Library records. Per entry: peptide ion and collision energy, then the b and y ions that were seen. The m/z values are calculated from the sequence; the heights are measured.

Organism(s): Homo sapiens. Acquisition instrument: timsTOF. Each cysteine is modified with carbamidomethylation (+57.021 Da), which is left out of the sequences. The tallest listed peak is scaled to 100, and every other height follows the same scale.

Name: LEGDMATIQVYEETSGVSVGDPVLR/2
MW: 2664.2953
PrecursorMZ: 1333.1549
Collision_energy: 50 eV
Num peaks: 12
484.324 60 y4+
546.223 51 b5+
617.260 34 b6+
656.373 100 y6+
718.308 47 b7+
755.441 34 y7+
831.392 30 b8+
842.473 61 y8+
998.563 62 y10+
1085.595 47 y11+
1607.791 20 y15+
1667.747 23 b15+

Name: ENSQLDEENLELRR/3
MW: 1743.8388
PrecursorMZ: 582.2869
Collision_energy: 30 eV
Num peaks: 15
331.125 8 b3+
331.220 10 y2+
400.741 16 y6++
444.304 10 y3+
459.183 6 b4+
465.262 14 y7++
529.783 32 y8++
573.347 5 y4+
587.297 100 y9++
643.839 37 y10++
686.431 11 y5+
707.868 31 y11++
751.384 40 y12++
800.474 10 y6+
1173.586 5 y9+

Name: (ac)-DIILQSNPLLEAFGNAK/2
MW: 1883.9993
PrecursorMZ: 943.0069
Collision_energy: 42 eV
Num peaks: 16
271.129 18 b2+
384.213 100 b3+
389.214 38 y4+
497.297 55 b4+
536.283 35 y5+
607.320 63 y6+
625.356 49 b5+
712.388 53 b6+
736.362 36 y7+
849.446 68 y8+
1059.583 91 y10+
1149.651 25 b10+
1173.626 48 y11+
1260.658 40 y12+
1388.717 28 y13+
1501.801 29 y14+

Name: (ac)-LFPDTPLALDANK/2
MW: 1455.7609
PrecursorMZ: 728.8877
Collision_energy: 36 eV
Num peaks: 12
303.170 99 b2+
447.220 58 y4+
560.304 100 y5+
616.298 49 b5+
631.341 66 y6+
744.425 84 y7+
826.435 62 b7+
841.478 71 y8+
942.525 52 y9+
1010.556 35 b9+
1057.552 98 y10+
1154.605 84 y11+

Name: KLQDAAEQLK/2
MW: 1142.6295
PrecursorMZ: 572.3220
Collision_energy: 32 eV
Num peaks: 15
260.197 50 y2+
370.245 48 b3+
388.255 44 y3+
485.272 47 b4+
517.298 44 y4+
556.309 100 b5+
588.335 28 y5+
627.346 53 b6+
659.372 34 y6+
756.389 17 b7+
774.399 24 y7+
884.447 37 b8+
902.458 22 y8+
997.531 21 b9+
1015.542 84 y9+